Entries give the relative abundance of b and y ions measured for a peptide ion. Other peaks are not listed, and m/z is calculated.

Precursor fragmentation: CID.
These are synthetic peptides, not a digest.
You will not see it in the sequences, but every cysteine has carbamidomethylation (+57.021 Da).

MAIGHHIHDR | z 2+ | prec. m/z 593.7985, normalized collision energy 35
175.119	19	y1
203.085	7	b2
290.146	8	y2
316.169	1	b3
373.190	6	b4
407.707	19	y6^2+
427.205	41	y3
436.218	22	y7^2+
492.760	69	y8^2+
510.249	13	b5
528.278	30	y9^2+
540.289	100	y4
647.308	30	b6
677.348	88	y5
760.392	30	b7
814.407	18	y6
871.428	24	y7
897.451	10	b8
1012.478	41	b9
1055.549	5	y9

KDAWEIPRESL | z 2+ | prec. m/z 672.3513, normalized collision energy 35
219.134	1	y2
244.129	7	b2
301.169	1	y5^2+
315.166	5	b3
348.177	1	y3
372.190	1	b6^2+
422.232	1	y7^2+
498.767	2	b8^2+
501.246	7	b4
504.278	4	y4
515.272	1	y8^2+
550.790	1	y9^2+
563.288	8	b9^2+
601.330	100	y5
606.804	10	b10^2+
608.304	1	y10^2+
630.288	13	b5
714.414	51	y6
743.372	32	b6
840.425	2	b7
843.457	56	y7
996.526	1	b8
1029.536	26	y8
1100.573	33	y9
1125.569	1	b9
1212.601	1	b10
1215.600	39	y10

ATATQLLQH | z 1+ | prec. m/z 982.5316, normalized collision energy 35
284.135	3	y2
345.177	3	b4
397.219	47	y3
473.235	12	b5
510.303	40	y4
586.320	55	b6
638.362	22	y5
699.404	89	b7
739.410	46	y6
810.447	59	y7
827.462	100	b8
911.495	4	y8

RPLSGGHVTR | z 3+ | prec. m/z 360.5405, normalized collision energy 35
175.119	11	y1
184.126	1	b3^2+
188.121	1	y3^2+
254.161	4	b2
256.651	43	y4^2+
276.167	46	y2
285.161	12	y5^2+
313.672	10	y6^2+
353.193	68	b7^2+
357.188	1	y7^2+
367.245	5	b3
375.235	100	y3
402.727	15	b8^2+
413.730	3	y8^2+
453.251	10	b9^2+
454.277	5	b4
462.257	39	y9^2+
511.299	40	b5
512.294	11	y4
568.320	54	b6
569.315	19	y5
626.337	5	y6
705.379	9	b7
713.369	8	y7
804.448	1	b8
826.453	2	y8
923.506	1	y9

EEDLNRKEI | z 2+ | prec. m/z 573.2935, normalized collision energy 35
259.092	2	b2
261.145	2	y2
273.174	1	y4^2+
330.195	3	y5^2+
374.119	3	b3
379.177	1	b6^2+
386.737	16	y6^2+
389.239	3	y3
443.225	4	b7^2+
444.251	35	y7^2+
487.203	1	b4
507.746	100	b8^2+
508.772	20	y8^2+
545.341	5	y4
601.246	1	b5
659.383	13	y5
757.348	6	b6
772.468	13	y6
885.442	21	b7
887.495	11	y7
1014.485	2	b8
1016.537	1	y8

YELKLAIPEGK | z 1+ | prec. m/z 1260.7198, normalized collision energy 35
406.197	2	b3
430.230	5	y4
534.292	2	b4
543.314	3	y5
614.351	4	y6
647.376	6	b5
718.413	16	b6
727.435	4	y7
831.497	100	b7
855.530	3	y8
928.550	2	b8
968.614	8	y9
1057.593	9	b9
1097.656	1	y10
1114.614	5	b10

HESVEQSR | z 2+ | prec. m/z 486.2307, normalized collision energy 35
175.119	3	y1
262.151	2	y2
267.109	51	b2
353.180	2	y6^2+
354.141	5	b3
390.210	49	y3
399.175	6	b7^2+
519.252	10	y4
582.252	5	b5
618.321	8	y5
705.353	100	y6
710.310	4	b6
834.395	47	y7

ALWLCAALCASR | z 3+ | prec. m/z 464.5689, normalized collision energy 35
175.119	12	y1
185.128	4	b2
247.113	1	y4^2+
262.151	6	y2
303.655	19	y5^2+
339.174	53	y6^2+
371.208	6	b3
374.692	66	y7^2+
484.292	5	b4
493.219	11	y4
511.250	2	y9^2+
604.289	17	y10^2+
606.303	100	y5
644.323	12	b5
677.340	67	y6
715.360	21	b6
748.377	16	y7
786.397	6	b7
899.481	1	b8
908.408	1	y8

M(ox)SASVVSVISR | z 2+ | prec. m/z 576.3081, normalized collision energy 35
175.119	2	y1
235.075	25	b2
262.151	14	y2
281.171	1	y5^2+
306.112	22	b3
375.235	37	y3
380.240	1	y7^2+
393.144	9	b4
423.756	1	y8^2+
459.274	1	y9^2+
474.303	40	y4
492.212	13	b5
561.336	65	y5
591.281	9	b6
660.404	100	y6
678.313	4	b7
759.472	40	y7
777.381	5	b8
846.504	78	y8
890.465	6	b9
917.541	24	y9
977.497	3	b10
1004.573	4	y10

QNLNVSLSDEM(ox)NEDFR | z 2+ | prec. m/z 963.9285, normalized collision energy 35
322.187	15	y2
356.193	3	b3
437.214	10	y3
470.236	4	b4
536.206	1	y8^2+
566.257	4	y4
569.304	7	b5
579.722	1	y9^2+
636.264	1	y10^2+
656.336	3	b6
679.780	1	y11^2+
680.300	13	y5
729.314	3	y12^2+
769.420	11	b7
786.336	4	y13^2+
827.335	13	y6
842.878	9	y14^2+
856.452	4	b8
956.378	20	y7
971.479	1	b9
1071.405	28	y8
1100.522	3	b10
1158.437	83	y9
1247.557	2	b11
1271.521	27	y10
1358.553	100	y11
1361.600	2	b12
1457.621	14	y12
1490.643	3	b13
1571.664	10	y13
1605.670	9	b14
1684.748	4	y14
1752.738	1	b15

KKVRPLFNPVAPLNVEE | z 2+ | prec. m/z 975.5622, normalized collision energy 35
277.103	1	y2
356.266	1	b3
376.171	1	y3
490.214	2	y4
492.311	1	b8^2+
512.367	5	b4
540.837	1	b9^2+
590.372	1	b10^2+
603.298	1	y5
609.419	1	b5
625.890	4	b11^2+
674.417	3	b12^2+
700.351	40	y6
722.504	3	b6
730.959	6	b13^2+
771.388	19	y7
787.980	9	b14^2+
797.933	1	y14^2+
837.514	49	b15^2+
847.467	1	y15^2+
869.572	8	b7
870.457	2	y8
902.036	42	b16^2+
911.515	14	y16^2+
967.509	2	y9
983.615	17	b8
1080.668	1	b9
1081.552	3	y10
1179.736	34	b10
1228.621	1	y11
1250.773	100	b11
1341.705	1	y12
1347.826	1	b12
1438.758	4	y13
1460.910	5	b13
1574.953	1	b14
1594.859	2	y14
1674.021	1	b15
1693.927	2	y15
1803.064	1	b16
1822.022	1	y16